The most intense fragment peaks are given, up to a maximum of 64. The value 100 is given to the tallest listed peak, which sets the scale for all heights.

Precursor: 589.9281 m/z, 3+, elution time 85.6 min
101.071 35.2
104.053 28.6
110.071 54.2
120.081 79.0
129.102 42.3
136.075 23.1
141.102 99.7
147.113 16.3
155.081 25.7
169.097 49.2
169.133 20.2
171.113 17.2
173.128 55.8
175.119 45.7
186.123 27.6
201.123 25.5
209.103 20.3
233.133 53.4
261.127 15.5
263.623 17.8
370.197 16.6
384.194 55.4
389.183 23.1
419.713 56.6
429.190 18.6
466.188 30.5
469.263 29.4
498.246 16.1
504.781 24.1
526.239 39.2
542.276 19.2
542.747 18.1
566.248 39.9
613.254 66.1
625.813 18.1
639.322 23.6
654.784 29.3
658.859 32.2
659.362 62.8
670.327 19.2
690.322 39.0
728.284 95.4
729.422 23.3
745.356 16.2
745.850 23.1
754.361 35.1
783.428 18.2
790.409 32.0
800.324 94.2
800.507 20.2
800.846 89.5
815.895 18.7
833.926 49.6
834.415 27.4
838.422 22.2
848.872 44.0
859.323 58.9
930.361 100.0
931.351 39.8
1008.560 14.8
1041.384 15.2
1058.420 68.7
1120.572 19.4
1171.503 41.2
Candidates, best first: {"APGYAHLQAMDFMC(cam)R": "99%"}
Monoisotopic mass: 1766.7691 Da | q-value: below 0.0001 | Observed mass: 1766.762 Da | Residues the ladder does not order: G3-Y4, M13-C14
Identified fragments:
930.361  y7
141.102  a2
728.284  y5
120.081  immonium F
1058.420  y8
613.254  y4
859.323  y6
419.713  b8++
110.071  immonium H
169.097  b2
175.119  y1
848.872  y14++
1171.503  y9
566.248  y14+++
526.239  int PGYAH
101.071  immonium Q
466.188  y3
654.784  y10++
104.053  immonium M
155.081  int PG
639.322  int PGYAHL
136.075  immonium Y
389.183  b4
838.422  b8
209.103  int AH
429.190  int GYAH
1041.384  y8-NH3

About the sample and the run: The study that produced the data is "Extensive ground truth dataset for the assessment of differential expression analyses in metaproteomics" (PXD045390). Protein cleavage by trypsin. Which instrument and fragmentation? Orbitrap Exploris 480 and HCD.